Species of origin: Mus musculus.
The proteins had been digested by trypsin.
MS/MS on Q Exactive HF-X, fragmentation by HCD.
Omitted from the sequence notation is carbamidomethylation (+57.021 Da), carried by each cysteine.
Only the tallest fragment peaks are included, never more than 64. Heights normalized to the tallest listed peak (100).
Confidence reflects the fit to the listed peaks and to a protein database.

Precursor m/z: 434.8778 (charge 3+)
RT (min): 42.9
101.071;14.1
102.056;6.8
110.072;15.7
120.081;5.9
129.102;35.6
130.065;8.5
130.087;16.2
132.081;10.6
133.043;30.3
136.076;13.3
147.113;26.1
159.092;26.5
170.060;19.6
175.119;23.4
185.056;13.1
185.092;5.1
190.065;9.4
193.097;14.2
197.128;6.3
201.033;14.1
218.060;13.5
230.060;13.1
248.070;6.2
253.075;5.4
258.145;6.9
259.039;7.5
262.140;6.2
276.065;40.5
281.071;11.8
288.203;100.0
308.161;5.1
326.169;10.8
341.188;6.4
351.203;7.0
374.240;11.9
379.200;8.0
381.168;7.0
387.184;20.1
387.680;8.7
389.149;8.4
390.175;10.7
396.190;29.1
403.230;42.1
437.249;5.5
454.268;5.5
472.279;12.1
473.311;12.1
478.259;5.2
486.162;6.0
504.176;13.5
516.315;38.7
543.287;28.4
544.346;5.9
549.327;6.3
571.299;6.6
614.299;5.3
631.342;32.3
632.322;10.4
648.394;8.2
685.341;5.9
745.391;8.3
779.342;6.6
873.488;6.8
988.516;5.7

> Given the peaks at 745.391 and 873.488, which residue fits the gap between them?
The gap comes to 128.097. The residue that fits is lysine (K), residue mass 128.095.

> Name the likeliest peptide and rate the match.
GCPDKLCPLDK
Estimated confidence: 0.99
Next best: none found

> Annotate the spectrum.
y1 = 147.113, y2 = 262.140, y4 = 472.279, y6 = 745.391, y7 = 873.488, y7^2 = 437.249, y8 = 988.516, y9^2 = 543.287, b2 = 218.060, y1-H2O = 129.102, y1-NH3 = 130.087, y4-H2O = 454.268, y5-H2O = 614.299, a2 = 190.065, C(cam) immonium = 133.043

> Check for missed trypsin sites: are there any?
1 missed, following K5.

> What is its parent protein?
Lysophosphatidic acid phosphatase type 6 (Acp6, Q8BP40), residues 379 to 389.

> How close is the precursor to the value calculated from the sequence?
The calculated m/z equals 434.8775; accordingly, the error equals +0.6 ppm.